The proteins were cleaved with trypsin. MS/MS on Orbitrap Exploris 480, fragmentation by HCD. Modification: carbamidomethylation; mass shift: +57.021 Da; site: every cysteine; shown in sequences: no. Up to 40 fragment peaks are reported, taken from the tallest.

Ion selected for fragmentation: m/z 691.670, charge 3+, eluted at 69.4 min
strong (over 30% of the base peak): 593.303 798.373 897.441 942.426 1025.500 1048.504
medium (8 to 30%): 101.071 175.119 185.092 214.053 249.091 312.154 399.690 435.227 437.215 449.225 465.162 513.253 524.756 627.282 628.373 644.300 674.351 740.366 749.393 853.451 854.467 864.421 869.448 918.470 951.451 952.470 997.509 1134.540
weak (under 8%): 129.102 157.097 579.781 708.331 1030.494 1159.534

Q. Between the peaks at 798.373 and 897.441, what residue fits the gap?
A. Spacing 99.068 -> valine (V), residue mass 99.068.

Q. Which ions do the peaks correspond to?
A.
* 1048.50 = y10
* 798.37 = b8
* 897.44 = b9
* 1025.50 = b10
* 593.30 = y5
* 524.76 = y10(2+)
* 101.07 = immonium Q
* 749.39 = y7
* 644.30 = b6
* 175.12 = y1
* 951.45 = y9
* 864.42 = y8
* 449.23 = b9(2+)
* 869.45 = a9
* 513.25 = b10(2+)
* 437.22 = y3
* 997.51 = a10
* 399.69 = b8(2+)
* 185.09 = PS internal
* 1159.53 = y11-17
* 579.78 = y11-18(2+)
* 129.10 = GV-28 internal
* 157.10 = GV internal
* 1030.49 = y10-18

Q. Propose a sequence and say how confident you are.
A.
  TDRPSSPGVQPSDGVGVFDR [0.99]

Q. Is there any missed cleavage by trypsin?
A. No site was missed.

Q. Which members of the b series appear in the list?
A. b6, b8, b9 and b10.

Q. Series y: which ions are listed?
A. y1, y3, y5, y7, y8, y9 and y10.

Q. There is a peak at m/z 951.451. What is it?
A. m/z 951.451 is due to y9, that is, the last 9 residues (SDGVGVFDR), charge 1+.